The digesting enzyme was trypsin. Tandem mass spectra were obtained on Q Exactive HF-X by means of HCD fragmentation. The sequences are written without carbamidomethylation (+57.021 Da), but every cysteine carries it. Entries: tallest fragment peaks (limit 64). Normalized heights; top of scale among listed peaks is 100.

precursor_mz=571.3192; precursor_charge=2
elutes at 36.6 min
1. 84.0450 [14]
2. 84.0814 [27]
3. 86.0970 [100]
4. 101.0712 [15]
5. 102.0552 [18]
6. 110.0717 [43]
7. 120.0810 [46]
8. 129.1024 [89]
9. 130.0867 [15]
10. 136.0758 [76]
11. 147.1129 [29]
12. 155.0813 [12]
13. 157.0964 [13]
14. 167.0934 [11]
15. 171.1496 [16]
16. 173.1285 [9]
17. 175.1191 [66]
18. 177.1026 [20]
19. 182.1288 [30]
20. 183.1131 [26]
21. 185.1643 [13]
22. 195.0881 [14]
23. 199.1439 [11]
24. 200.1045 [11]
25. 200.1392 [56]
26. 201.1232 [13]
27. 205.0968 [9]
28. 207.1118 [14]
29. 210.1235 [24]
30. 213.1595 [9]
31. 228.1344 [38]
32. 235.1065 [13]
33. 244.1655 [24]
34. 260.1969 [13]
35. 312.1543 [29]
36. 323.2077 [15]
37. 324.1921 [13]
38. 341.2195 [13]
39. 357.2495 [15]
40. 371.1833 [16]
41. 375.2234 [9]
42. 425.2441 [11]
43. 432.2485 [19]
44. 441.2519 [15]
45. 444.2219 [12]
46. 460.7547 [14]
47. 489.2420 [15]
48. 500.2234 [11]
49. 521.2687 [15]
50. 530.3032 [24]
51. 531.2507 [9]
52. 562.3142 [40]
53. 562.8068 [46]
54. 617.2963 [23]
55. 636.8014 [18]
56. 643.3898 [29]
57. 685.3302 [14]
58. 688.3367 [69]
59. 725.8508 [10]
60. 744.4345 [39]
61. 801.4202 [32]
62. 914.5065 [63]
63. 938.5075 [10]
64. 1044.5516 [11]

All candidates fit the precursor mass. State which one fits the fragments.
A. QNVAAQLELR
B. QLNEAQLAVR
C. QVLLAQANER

Option C.

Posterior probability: 99%
Fragment matches: imm. E-18 at 84.05; imm. L/I at 86.10; a1 at 101.07; imm. E at 102.06; y1 at 175.12; a2 at 200.14; b2-18 at 210.12; b2 at 228.13; b3-18 at 323.21; b3-17 at 324.19; b3 at 341.22; y4 at 489.24; precursor-18^2 at 562.31; precursor-17^2 at 562.81; y5 at 617.30; y6 at 688.34; y7 at 801.42; y8 at 914.51